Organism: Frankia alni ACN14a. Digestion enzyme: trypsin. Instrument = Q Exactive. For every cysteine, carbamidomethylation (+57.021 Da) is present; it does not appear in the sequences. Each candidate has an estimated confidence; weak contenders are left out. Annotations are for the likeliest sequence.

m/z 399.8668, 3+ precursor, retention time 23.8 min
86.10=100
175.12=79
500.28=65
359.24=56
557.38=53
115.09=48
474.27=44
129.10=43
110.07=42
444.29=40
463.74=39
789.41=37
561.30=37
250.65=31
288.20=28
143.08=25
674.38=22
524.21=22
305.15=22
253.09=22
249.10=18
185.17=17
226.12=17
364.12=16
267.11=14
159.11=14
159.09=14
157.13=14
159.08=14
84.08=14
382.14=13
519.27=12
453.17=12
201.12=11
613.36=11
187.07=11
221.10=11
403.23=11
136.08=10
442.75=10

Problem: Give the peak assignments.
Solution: 175.12 y1, 288.20 y2, 359.24 y3, 474.27 y4, 561.30 y5, 674.38 y6, 789.41 y7, 463.74 y8^2+, 143.08 b2, 524.21 b5, 115.09 a2, 159.08 internal DA-28, 187.07 internal DA, 201.12 internal LS, 249.10 internal EH-18, 253.09 internal HD, 267.11 internal EH, 364.12 internal EHD-18, 382.14 internal EHD, 453.17 internal AEHD, 86.10 immonium L/I, 110.07 immonium H

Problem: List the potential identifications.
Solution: AAEHDLSDAIR
Probability correct: 99%

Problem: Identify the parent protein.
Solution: Uncharacterized protein (FRAAL4514, Q0RH77), residues 146 to 156.

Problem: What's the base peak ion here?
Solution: The signal at m/z 86.10 is annotated immonium L/I: the immonium ion of leucine or isoleucine.